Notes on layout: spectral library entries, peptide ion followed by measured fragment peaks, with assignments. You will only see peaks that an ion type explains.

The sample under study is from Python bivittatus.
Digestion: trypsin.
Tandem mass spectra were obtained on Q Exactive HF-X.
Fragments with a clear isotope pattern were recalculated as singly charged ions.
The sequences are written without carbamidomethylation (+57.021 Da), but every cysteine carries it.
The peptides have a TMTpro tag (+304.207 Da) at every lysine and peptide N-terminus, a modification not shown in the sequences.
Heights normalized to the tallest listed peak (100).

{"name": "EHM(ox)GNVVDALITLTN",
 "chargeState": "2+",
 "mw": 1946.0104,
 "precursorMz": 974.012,
 "mass_to_charge": [1273.615, 1202.579, 1386.699, 988.483, 1087.552, 1209.617, 1138.580, 960.488, 889.414, 1582.819, 234.108, 305.214, 1322.703, 1358.706, 110.072, 215.139, 1245.622, 924.484, 571.316, 1059.558, 434.257, 1499.780, 187.144, 543.320, 300.155, 217.082, 316.187, 1023.555, 628.307],
 "relInt": [100, 76, 33, 31, 23, 22, 19, 18, 15, 14, 10, 10, 9, 8, 8, 7, 7, 7, 7, 6, 5, 4, 3, 2, 2, 2, 2, 2, 2],
 "label": ["b9", "b8", "b10", "b6", "b7", "b9-64", "b8-64", "a6", "b5", "b12-18", "y2", "tag ion", "b10-64", "y13-18", "immonium H", "int IT", "a9", "b6-64", "b2", "a7", "b1", "b11", "int IT-28", "a2", "int DAL", "y2-17", "int TLT", "b7-64", "b9-18^2"]}
Certainty: 99%